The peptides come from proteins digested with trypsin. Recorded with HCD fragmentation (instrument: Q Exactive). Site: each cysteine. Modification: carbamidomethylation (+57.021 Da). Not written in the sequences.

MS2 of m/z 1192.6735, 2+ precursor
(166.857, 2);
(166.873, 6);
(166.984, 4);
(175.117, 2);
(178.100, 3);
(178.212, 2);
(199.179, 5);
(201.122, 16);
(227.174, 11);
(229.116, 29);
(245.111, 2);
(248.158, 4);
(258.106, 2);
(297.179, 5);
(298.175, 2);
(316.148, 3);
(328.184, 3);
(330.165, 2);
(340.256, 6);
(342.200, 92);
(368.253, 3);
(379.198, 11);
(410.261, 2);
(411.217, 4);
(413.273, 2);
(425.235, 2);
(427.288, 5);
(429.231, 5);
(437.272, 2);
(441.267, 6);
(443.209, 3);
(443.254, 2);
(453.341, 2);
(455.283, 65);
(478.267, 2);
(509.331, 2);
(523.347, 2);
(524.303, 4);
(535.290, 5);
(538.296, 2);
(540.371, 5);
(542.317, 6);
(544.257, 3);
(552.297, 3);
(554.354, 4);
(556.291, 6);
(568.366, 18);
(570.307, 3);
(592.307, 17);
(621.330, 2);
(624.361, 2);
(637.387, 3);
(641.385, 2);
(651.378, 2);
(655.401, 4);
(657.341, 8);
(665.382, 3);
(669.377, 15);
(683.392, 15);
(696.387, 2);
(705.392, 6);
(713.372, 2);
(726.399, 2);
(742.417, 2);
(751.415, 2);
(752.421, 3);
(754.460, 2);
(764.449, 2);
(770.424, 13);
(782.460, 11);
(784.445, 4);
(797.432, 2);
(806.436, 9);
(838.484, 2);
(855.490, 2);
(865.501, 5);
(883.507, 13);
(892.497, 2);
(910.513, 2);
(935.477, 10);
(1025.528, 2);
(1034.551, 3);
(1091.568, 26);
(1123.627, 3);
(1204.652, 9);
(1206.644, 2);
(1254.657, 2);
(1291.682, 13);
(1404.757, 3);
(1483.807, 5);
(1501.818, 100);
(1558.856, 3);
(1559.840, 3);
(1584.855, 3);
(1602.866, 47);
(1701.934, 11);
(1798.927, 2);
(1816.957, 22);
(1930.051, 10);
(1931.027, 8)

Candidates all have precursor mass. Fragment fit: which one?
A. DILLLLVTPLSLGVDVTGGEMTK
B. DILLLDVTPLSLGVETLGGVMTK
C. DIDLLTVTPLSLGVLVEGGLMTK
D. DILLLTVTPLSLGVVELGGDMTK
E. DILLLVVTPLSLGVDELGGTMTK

Answer B: DILLLDVTPLSLGVETLGGVMTK. b and y ions matched to peaks: 8 for A, 26 for B, 5 for C, 8 for D and 8 for E.

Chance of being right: 99%
Marked peaks: 248.16 (y2 +TK); 379.20 (y3 +M); 478.27 (y4 +V); 535.29 (y5 +G); 592.31 (y6 +G); 705.39 (y7 +L); 806.44 (y8 +T); 935.48 (y9 +E); 1034.55 (y10 +V); 1091.57 (y11 +G); 1204.65 (y12 +L); 1291.68 (y13 +S); 1404.76 (y14 +L); 1501.82 (y15 +P); 751.42 (y15++); 1602.87 (y16 +T); 1701.93 (y17 +V); 1816.96 (y18 +D); 1930.05 (y19 +L); 229.12 (b2 +DI); 342.20 (b3 +L); 455.28 (b4 +L); 568.37 (b5 +L); 683.39 (b6 +D); 782.46 (b7 +V); 883.51 (b8 +T); 1483.81 (y15-H2O); 1584.86 (y16-H2O); 437.27 (b4-H2O); 665.38 (b6-H2O); 764.45 (b7-H2O); 865.50 (b8-H2O); 201.12 (a2); 427.29 (a4); 540.37 (a5); 655.40 (a6); 754.46 (a7); 199.18 (IL-CO internal); 227.17 (IL internal); 298.18 (VTP internal); 316.15 (DVT internal); 328.18 (LDV internal); 330.17 (VET internal); 340.26 (ILL internal); 429.23 (LDVT internal); 441.27 (LLDV internal); 453.34 (ILLL internal)